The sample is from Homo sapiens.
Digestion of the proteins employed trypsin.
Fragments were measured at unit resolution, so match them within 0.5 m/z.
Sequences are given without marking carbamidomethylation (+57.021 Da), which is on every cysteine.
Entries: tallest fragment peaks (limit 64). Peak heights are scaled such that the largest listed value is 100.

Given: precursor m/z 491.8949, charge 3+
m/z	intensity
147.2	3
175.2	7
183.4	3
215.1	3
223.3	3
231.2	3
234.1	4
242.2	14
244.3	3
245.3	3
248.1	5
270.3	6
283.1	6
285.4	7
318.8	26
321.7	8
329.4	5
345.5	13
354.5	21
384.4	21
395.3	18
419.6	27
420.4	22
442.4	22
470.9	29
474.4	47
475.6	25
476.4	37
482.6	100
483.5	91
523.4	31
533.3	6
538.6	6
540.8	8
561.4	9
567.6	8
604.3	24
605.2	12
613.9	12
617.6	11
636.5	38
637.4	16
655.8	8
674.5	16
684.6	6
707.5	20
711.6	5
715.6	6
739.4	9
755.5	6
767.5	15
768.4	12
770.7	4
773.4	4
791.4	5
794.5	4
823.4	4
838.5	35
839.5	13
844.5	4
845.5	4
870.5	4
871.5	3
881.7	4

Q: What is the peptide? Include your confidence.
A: KDCEAYALQM[Oxidation]TK (confidence 99%)

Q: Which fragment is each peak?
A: 147.2 = y1; 231.2 = y2-NH3; 244.3 = b2; 318.8 = y5^2; 345.5 = y6-H2O^2; 354.5 = y6^2; 384.4 = b6^2; 395.3 = y3; 476.4 = b8^2; 523.4 = y4; 533.3 = b4; 604.3 = b5; 605.2 = b5 iso1; 613.9 = b10^2; 636.5 = y5; 637.4 = y5 iso1; 707.5 = y6; 767.5 = b6; 838.5 = b7; 839.5 = b7 iso1; 870.5 = y7

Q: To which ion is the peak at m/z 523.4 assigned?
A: Ion y4 is the peak at m/z 523.4: the last 4 residues (QMTK), charge 1+.